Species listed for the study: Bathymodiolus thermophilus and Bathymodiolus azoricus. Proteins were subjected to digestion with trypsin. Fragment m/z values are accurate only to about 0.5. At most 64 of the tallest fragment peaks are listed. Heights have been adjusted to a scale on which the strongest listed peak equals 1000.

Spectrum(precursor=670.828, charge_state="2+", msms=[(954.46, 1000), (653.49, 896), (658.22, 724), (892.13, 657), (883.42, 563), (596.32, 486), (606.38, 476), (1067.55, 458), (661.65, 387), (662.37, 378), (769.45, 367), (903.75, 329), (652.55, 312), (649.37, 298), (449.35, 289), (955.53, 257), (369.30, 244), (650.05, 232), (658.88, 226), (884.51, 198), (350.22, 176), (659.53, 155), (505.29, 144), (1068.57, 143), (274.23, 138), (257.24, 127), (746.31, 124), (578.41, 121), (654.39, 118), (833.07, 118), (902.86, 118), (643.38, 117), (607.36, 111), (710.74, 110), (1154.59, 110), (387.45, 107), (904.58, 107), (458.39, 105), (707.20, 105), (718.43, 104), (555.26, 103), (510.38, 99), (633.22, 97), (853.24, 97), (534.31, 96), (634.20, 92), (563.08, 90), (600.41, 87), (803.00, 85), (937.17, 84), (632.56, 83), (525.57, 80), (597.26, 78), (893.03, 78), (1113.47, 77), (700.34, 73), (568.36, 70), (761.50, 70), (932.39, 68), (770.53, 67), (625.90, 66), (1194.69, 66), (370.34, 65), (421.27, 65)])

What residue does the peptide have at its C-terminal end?
The residue is lysine (K).

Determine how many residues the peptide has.
12 amino acid residues.

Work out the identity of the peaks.
505.29 y5, 606.38 y6, 769.45 y7, 883.42 y8, 954.46 y9, 1067.55 y10, 534.31 y10^2+, 1154.59 y11, 274.23 b2, 458.39 b4, 1194.69 b11, 369.30 b3-18, 555.26 b5-17, 718.43 b6-17, 661.65 precursor-18^2+, 370.34 b3-18 isotope, 607.36 y6 isotope, 770.53 y7 isotope, 884.51 y8 isotope, 955.53 y9 isotope, 1068.57 y10 isotope

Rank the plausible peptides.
{"WSIANYTDATAK": "confident"}

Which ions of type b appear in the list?
b2, b4 and b11.

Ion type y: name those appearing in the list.
y5, y6, y7, y8, y9, y10 and y11.